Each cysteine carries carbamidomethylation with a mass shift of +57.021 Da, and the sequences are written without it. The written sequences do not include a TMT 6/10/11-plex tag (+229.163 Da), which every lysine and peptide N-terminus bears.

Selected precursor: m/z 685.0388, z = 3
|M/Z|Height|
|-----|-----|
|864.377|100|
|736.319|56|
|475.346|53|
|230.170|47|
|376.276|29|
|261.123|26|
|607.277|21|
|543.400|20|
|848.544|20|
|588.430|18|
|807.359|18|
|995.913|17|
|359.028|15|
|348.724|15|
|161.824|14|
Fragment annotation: [(376.276, "y1 +K"), (475.346, "y2 +V"), (588.430, "y3 +L"), (848.544, "y5 +PY"), (607.277, "b3 +DMM"), (736.319, "b4 +E"), (807.359, "b5 +A"), (864.377, "b6 +G"), (261.123, "internal PY"), (230.170, "whole tag")]
Candidate: DMMEAGILDPYLVK - almost certain, 99%
Theoretical neutral mass: 2052.1041 Da
Mass error: -4.6 ppm
Matched intensity: 83%
Taxon: Danio rerio
Observed mass: 2052.095 Da
Order taken from the database: D1-M3, I7-D9, P10-Y11

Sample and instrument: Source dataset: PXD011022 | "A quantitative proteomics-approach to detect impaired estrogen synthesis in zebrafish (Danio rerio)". Material from Danio rerio was analysed. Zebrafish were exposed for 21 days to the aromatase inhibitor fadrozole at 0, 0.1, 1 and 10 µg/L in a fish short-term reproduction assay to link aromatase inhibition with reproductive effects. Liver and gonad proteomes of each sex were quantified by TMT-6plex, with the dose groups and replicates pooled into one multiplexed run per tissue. Experimental condition: material: testis; time: 21 days exposure. Cleaved with trypsin. These spectra were measured on Q Exactive.